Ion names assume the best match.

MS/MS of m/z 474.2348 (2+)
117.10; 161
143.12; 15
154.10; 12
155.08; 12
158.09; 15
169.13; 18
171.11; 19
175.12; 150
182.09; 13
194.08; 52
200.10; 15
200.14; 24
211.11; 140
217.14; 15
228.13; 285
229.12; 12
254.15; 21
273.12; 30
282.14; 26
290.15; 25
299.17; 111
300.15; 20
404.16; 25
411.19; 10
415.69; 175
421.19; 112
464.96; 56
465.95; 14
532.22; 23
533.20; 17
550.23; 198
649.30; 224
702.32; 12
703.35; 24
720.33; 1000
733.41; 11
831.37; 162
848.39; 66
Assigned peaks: [(175.12, "y1+"), (290.15, "y2+"), (421.19, "y3+"), (550.23, "y4+"), (649.30, "y5+"), (720.33, "y6+"), (848.39, "y7+"), (228.13, "b2+"), (299.17, "b3+"), (158.09, "y1-NH3+"), (273.12, "y2-NH3+"), (404.16, "y3-NH3+"), (532.22, "y4-H2O+"), (533.20, "y4-NH3+"), (702.32, "y6-H2O+"), (831.37, "y7-NH3+"), (415.69, "y7-H2O++"), (211.11, "b2-NH3+"), (282.14, "b3-NH3+"), (200.14, "a2+"), (143.12, "internal AV-CO"), (171.11, "internal AV"), (200.10, "internal QA"), (229.12, "internal VE")]
Interpretation: VQAVEMDR - 99%
PTMs: none
Formula: C38H66N12O14S
Theoretical neutral mass: 946.4542 Da
Precursor error: +0.9 ppm
Intensity explained: 87%
Bonds covered: 7 of 7
Protein match: START domain-containing protein 10 (STARD10, Q9Y365)
Location: 56-63
Organism: Homo sapiens
Observed mass: 946.455 Da

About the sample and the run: Sample: Homo sapiens. Spectra were acquired by HCD fragmentation.